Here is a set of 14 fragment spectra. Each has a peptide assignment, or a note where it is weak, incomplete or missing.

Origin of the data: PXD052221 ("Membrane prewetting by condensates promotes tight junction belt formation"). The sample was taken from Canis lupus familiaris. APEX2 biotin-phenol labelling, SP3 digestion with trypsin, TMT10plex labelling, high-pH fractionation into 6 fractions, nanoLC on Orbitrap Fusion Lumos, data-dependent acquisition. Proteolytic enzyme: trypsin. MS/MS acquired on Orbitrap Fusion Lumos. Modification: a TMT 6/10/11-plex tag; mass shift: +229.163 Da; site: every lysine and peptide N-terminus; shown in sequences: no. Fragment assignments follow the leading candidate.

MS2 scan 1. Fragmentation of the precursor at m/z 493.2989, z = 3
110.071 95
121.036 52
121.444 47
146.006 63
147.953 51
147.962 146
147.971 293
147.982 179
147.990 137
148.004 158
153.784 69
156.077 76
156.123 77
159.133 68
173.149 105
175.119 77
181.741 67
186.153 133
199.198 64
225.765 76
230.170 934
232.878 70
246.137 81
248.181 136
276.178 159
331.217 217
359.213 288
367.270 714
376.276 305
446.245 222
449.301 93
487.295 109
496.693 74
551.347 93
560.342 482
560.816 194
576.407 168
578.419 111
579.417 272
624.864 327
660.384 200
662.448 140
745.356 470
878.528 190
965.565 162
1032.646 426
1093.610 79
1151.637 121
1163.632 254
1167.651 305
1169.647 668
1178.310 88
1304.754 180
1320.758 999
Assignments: 376.28 is y1, 367.27 is y2 2+, 1032.65 is y5, 560.34 is y6 2+, 359.21 is b1, 446.25 is b2, 745.36 is b5, 331.22 is a1, 487.30 is p-H2O 3+, 230.17 is whole tag
Sequence: ESPSDKK
Posterior probability: 40%
Competing matches: none

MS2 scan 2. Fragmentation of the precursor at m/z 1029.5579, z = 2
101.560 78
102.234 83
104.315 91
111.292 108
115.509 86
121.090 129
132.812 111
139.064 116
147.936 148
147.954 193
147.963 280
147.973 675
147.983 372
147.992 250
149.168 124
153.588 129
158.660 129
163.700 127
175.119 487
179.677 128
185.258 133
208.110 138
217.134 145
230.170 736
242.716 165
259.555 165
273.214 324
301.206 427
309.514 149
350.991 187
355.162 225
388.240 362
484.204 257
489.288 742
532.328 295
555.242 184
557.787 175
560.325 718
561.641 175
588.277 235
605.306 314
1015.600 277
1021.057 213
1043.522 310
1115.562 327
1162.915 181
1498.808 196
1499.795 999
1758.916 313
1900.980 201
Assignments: 175.12 is y1, 605.31 is y5, 1015.60 is y9, 301.21 is b1, 388.24 is b2, 489.29 is b3, 560.33 is b4, 1043.52 is b9, 588.28 is y5-NH3, 273.21 is a1, 532.33 is a4, 355.16 is internal PAGE, 484.20 is internal PAGEE, 555.24 is internal PAGEEA, 230.17 is whole tag
Sequence: ASTAPAGEEAILLPFADR
Posterior probability: 90%
Competing matches: none

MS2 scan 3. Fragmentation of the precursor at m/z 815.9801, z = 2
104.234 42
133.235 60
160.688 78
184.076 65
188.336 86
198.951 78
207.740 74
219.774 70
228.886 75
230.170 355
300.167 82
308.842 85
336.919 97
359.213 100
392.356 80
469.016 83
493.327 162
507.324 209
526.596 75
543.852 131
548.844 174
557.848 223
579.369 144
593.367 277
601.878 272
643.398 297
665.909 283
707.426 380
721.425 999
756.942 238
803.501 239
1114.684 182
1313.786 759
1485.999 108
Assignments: nothing assigned
Sequence: unassigned

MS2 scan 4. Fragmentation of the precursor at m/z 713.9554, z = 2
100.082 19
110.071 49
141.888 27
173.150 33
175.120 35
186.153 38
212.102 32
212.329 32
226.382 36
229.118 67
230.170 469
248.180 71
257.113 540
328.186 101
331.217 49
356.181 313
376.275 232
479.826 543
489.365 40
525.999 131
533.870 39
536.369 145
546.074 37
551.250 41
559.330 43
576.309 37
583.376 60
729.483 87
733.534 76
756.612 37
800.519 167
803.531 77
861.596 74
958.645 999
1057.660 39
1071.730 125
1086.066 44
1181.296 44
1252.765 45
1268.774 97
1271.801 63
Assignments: nothing assigned
Sequence: no reliable match

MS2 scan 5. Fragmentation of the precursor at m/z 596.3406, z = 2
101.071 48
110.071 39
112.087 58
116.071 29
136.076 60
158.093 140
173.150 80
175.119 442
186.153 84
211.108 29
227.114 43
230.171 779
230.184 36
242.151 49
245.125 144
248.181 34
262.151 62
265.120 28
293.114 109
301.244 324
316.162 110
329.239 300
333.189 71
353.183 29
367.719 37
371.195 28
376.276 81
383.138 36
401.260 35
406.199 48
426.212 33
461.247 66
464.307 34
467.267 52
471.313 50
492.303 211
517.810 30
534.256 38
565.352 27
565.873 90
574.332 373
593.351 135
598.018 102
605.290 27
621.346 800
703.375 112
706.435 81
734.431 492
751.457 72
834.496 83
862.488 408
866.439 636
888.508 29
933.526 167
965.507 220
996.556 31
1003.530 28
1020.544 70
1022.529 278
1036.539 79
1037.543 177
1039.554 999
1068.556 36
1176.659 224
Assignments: nothing assigned
Sequence: unidentified

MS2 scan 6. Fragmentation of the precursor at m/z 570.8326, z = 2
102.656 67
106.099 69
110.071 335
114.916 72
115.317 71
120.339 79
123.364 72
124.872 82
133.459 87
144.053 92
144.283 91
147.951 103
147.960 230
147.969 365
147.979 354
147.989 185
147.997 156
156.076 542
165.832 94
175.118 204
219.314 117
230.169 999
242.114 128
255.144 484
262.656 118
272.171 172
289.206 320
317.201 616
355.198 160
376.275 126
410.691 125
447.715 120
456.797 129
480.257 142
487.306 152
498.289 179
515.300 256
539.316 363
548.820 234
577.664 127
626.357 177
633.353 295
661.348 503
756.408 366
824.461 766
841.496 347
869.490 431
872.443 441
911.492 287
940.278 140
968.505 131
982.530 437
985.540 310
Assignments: 175.12 is y1, 272.17 is y2, 626.36 is y6, 824.46 is y8, 317.20 is b1, 515.30 is b3, 756.41 is b6, 869.49 is b7, 255.14 is y2-NH3, 355.20 is y7-H2O 2+, 289.21 is a1, 487.31 is a3, 841.50 is a7, 242.11 is internal PSG, 230.17 is whole tag
Sequence: SPTPSGLPR
Posterior probability: 70%
Competing matches: none

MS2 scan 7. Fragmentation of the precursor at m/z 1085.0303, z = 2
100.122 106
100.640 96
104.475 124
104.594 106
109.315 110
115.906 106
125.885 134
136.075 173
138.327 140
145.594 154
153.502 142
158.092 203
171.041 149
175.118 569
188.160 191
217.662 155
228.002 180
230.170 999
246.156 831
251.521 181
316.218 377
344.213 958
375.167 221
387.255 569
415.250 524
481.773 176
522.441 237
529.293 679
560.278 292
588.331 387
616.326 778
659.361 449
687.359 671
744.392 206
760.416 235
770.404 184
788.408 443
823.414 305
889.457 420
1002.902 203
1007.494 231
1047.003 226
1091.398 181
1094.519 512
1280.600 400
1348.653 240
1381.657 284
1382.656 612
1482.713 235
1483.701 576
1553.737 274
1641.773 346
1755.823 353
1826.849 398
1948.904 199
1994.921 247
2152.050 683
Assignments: nothing assigned
Sequence: unknown

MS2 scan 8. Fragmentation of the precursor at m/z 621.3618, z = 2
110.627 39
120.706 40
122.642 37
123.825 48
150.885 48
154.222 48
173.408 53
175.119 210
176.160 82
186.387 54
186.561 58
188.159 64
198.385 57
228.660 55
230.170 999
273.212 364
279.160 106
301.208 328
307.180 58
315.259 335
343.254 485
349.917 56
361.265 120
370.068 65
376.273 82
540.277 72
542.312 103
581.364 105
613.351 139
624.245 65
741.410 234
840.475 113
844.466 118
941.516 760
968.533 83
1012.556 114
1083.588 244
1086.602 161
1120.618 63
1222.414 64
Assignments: 175.12 is y1, 844.47 is y8, 941.52 is y9, 301.21 is b1, 542.31 is b4, 613.35 is b5, 741.41 is b6, 840.48 is b7, 968.53 is b8, 273.21 is a1, 540.28 is internal PSGAQV, 230.17 is whole tag
Sequence: APSGAQVQVR
Posterior probability: 99%
Competing matches: none

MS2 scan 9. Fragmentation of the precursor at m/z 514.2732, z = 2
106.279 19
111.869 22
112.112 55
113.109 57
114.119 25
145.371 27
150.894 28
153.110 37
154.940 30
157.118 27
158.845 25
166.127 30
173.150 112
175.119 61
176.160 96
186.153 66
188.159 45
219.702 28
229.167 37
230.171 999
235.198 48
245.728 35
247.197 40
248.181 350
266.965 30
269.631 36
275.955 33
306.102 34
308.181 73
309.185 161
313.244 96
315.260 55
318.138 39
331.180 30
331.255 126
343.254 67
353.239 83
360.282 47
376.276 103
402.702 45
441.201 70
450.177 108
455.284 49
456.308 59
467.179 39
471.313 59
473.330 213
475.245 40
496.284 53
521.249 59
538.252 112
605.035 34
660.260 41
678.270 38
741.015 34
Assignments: nothing assigned
Sequence: no peptide assigned

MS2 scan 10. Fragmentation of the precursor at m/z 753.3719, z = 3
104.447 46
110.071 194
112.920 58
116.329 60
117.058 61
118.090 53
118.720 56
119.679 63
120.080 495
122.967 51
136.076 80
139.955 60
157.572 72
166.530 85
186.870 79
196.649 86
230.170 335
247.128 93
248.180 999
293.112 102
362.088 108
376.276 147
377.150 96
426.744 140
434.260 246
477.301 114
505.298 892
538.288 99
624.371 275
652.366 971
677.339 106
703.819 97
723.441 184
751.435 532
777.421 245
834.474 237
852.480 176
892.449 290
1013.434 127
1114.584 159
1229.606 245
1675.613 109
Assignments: nothing assigned
Sequence: no confident match

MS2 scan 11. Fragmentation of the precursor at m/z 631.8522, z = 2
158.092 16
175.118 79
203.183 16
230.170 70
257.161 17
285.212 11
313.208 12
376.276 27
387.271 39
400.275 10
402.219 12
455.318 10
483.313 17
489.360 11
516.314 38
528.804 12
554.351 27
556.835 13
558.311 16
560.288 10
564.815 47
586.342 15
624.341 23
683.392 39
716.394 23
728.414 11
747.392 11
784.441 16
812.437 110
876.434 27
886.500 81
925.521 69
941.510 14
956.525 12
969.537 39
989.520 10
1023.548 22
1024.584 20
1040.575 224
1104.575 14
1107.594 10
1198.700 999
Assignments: 175.12 is y1, 387.27 is y3, 516.31 is y4, 886.50 is y8, 747.39 is b5, 876.43 is b6, 158.09 is y1-NH3, 683.39 is b5-CH4SO, 812.44 is b6-CH4SO, 1024.58 is b8-CH4SO, 230.17 is whole tag
Sequence: M[+15.9949]AGELEVLR
Posterior probability: 65%
Competing matches: none

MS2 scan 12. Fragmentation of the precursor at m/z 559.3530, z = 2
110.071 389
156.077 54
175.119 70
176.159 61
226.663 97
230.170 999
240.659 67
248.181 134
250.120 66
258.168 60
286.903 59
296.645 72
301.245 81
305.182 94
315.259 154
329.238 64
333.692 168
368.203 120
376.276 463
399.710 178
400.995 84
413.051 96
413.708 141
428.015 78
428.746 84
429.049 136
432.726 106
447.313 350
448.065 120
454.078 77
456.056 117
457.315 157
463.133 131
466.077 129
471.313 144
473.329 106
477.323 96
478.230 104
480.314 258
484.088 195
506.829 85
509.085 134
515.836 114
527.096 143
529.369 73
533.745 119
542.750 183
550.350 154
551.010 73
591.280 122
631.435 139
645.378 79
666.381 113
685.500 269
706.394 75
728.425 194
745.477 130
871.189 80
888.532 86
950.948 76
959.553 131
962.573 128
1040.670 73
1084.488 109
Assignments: nothing assigned
Sequence: not identified

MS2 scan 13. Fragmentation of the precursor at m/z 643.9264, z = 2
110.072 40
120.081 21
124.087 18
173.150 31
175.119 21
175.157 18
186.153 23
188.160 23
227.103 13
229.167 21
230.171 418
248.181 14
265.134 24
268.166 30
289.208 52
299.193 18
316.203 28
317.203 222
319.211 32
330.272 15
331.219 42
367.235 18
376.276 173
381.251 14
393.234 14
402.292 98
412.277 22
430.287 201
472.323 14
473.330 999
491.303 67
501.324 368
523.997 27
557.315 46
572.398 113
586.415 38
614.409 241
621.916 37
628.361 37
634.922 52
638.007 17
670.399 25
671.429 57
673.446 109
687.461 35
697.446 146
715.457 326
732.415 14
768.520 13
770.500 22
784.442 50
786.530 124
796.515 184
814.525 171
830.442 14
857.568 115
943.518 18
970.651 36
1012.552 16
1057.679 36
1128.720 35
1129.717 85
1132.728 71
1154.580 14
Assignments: 376.28 is y1, 473.33 is y2, 586.42 is y3, 786.53 is y5, 857.57 is y6, 970.65 is y7, 317.20 is b1, 430.29 is b2, 501.32 is b3, 814.53 is b6, 768.52 is y5-H2O, 412.28 is b2-H2O, 796.52 is b6-H2O, 289.21 is a1, 402.29 is a2, 634.92 is p-H2O 2+, 230.17 is whole tag
Sequence: SIASIIPK
Posterior probability: 30%
Competing matches: SIAISPIK (prob. 15%)

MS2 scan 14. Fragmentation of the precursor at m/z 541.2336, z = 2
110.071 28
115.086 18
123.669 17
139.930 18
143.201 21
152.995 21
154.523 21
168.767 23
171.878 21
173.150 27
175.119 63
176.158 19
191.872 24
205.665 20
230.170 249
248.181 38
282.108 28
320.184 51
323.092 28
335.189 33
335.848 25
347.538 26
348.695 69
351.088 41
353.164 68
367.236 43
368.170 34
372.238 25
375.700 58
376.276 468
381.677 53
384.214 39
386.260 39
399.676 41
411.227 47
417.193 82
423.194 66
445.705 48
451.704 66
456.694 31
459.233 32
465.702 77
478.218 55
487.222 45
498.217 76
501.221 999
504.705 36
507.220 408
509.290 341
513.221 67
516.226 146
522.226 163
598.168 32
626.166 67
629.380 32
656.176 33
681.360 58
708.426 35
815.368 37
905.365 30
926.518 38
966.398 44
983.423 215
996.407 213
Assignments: nothing assigned
Sequence: unassigned